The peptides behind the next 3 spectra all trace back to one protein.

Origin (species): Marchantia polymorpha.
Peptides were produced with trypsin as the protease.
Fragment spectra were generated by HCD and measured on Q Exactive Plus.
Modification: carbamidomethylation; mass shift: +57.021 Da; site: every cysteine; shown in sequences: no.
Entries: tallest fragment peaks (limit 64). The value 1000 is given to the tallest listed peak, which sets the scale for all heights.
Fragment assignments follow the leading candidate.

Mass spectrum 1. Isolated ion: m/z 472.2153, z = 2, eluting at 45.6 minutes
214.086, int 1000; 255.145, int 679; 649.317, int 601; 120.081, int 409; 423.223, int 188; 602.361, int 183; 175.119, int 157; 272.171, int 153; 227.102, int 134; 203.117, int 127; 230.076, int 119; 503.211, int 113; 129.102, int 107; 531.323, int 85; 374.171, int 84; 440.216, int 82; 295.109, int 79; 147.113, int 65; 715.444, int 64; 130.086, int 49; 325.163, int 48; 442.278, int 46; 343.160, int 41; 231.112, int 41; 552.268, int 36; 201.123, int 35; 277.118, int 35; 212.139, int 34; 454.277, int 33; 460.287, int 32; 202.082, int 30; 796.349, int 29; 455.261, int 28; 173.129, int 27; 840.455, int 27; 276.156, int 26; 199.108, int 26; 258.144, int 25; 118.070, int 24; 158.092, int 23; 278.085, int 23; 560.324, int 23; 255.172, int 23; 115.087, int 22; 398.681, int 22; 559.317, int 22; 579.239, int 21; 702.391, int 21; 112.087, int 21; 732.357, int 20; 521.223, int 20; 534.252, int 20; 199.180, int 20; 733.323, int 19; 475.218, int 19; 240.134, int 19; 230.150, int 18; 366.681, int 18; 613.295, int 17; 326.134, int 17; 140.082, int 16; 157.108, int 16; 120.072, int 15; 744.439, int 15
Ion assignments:
m/z 147.11: y1
m/z 276.16: y2
m/z 423.22: y3
m/z 552.27: y4
m/z 649.32: y5
m/z 325.16: y5++
m/z 796.35: y6
m/z 398.68: y6++
m/z 295.11: b2
m/z 129.10: y1-H2O
m/z 130.09: y1-NH3
m/z 258.14: y2-H2O
m/z 534.25: y4-H2O
m/z 732.36: y6-CH4SO
m/z 366.68: y6-CH4SO++
m/z 231.11: b2-CH4SO
m/z 733.32: b6-CH4SO
m/z 440.22: precursor-CH4SO++
m/z 374.17: internal-PEF
m/z 503.21: internal-PEFE
m/z 120.08: immonium F
Proposed peptides: {"FM[Oxidation]PEFEK": "99%"}

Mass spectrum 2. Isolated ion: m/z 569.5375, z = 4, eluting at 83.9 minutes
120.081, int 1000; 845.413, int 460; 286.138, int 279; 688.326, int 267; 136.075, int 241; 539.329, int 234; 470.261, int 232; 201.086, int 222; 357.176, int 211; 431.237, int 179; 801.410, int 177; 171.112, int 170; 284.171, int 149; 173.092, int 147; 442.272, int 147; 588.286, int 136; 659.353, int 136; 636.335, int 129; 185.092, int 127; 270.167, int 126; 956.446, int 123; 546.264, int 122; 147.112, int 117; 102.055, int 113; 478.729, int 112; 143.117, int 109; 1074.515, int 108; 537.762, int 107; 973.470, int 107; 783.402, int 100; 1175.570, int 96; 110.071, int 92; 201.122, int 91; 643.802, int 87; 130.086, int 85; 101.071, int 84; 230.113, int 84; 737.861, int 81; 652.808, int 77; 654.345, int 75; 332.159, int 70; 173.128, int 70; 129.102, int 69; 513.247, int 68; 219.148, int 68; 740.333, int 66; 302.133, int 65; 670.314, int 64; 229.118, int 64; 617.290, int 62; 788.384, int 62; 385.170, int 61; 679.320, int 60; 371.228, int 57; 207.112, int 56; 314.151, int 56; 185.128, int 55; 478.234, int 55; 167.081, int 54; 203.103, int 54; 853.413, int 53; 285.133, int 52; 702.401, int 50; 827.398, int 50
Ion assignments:
m/z 147.11: y1
m/z 284.17: y2
m/z 431.24: y3
m/z 546.26: y4
m/z 659.35: y5
m/z 788.38: y6
m/z 845.41: y7
m/z 973.47: y8
m/z 1074.52: y9
m/z 537.76: y9++
m/z 1175.57: y10
m/z 588.29: y10++
m/z 652.81: y11++
m/z 688.33: y12++
m/z 737.86: y13++
m/z 171.11: b2
m/z 286.14: b3
m/z 470.26: b5
m/z 654.35: b7
m/z 801.41: b8
m/z 129.10: y1-H2O
m/z 130.09: y1-NH3
m/z 827.40: y7-H2O
m/z 956.45: y8-NH3
m/z 478.23: y8-H2O++
m/z 478.73: y8-NH3++
m/z 643.80: y11-H2O++
m/z 679.32: y12-H2O++
m/z 636.34: b7-H2O
m/z 783.40: b8-H2O
m/z 143.12: a2
m/z 167.08: internal-PS-H2O
m/z 173.09: internal-AE-CO
m/z 185.09: internal-PS
m/z 185.13: internal-LA
m/z 201.09: internal-AE
m/z 201.12: internal-DL-CO
m/z 203.10: internal-TT
m/z 229.12: internal-DL
m/z 230.11: internal-TQ
m/z 285.13: internal-FH
m/z 302.13: internal-AET
m/z 314.15: internal-PSF-H2O
m/z 332.16: internal-PSF
m/z 357.18: internal-GDLA
m/z 513.25: internal-IDFH
m/z 101.07: immonium Q
m/z 102.06: immonium E
m/z 110.07: immonium H
m/z 120.08: immonium F
Proposed peptides: {"LGDLAPSFVAETTQGEIDFHK": "99%"}

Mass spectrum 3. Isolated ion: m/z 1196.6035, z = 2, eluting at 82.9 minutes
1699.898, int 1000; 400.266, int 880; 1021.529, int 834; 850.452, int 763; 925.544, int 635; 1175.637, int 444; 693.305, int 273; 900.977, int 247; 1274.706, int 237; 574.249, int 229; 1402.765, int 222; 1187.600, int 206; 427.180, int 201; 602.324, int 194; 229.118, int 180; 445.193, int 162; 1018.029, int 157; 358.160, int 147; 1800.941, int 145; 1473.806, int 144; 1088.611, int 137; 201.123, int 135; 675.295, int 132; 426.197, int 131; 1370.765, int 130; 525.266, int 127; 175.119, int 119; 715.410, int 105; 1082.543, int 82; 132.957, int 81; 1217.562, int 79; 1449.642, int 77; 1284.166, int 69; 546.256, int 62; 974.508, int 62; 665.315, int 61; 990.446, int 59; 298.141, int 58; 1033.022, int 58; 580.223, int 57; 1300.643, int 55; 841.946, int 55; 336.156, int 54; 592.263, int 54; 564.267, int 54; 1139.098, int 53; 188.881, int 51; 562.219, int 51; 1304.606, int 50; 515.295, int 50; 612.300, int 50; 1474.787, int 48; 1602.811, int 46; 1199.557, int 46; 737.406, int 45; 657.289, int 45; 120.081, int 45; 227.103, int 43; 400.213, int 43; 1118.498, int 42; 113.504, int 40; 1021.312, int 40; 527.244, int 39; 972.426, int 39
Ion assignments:
m/z 175.12: y1
m/z 400.27: y3
m/z 515.30: y4
m/z 602.32: y5
m/z 715.41: y6
m/z 925.54: y8
m/z 1088.61: y9
m/z 1175.64: y10
m/z 1274.71: y11
m/z 1402.77: y12
m/z 1473.81: y13
m/z 737.41: y13++
m/z 1699.90: y15
m/z 850.45: y15++
m/z 1800.94: y16
m/z 900.98: y16++
m/z 974.51: y17++
m/z 1018.03: y18++
m/z 1082.54: y19++
m/z 1139.10: y20++
m/z 229.12: b2
m/z 358.16: b3
m/z 445.19: b4
m/z 592.26: b5
m/z 693.31: b6
m/z 990.45: b9
m/z 1118.50: b10
m/z 1217.56: b11
m/z 1304.61: b12
m/z 841.95: y15-NH3++
m/z 427.18: b4-H2O
m/z 574.25: b5-H2O
m/z 675.30: b6-H2O
m/z 972.43: b9-H2O
m/z 1199.56: b11-H2O
m/z 1449.64: b13-H2O
m/z 201.12: a2
m/z 564.27: a5
m/z 665.32: a6
m/z 1187.60: precursor-H2O++
m/z 227.10: internal-PE
m/z 298.14: internal-PEA
m/z 336.16: internal-SFT
m/z 426.20: internal-PEAQ
m/z 525.27: internal-PEAQV
m/z 612.30: internal-PEAQVS
m/z 120.08: immonium F
Proposed peptides: {"DIESFTPEAQVSYPIISDPKR": "99%"}

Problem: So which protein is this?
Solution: Peroxiredoxin (AXG93_903s1190, A0A176VZA8).

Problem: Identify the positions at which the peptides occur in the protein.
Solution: LGDLAPSFVAETTQGEIDFHK (42-62), FMPEFEK (92-98), DIESFTPEAQVSYPIISDPKR (120-140).

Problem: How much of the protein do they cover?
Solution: 19%, that is 49 of 258 residues.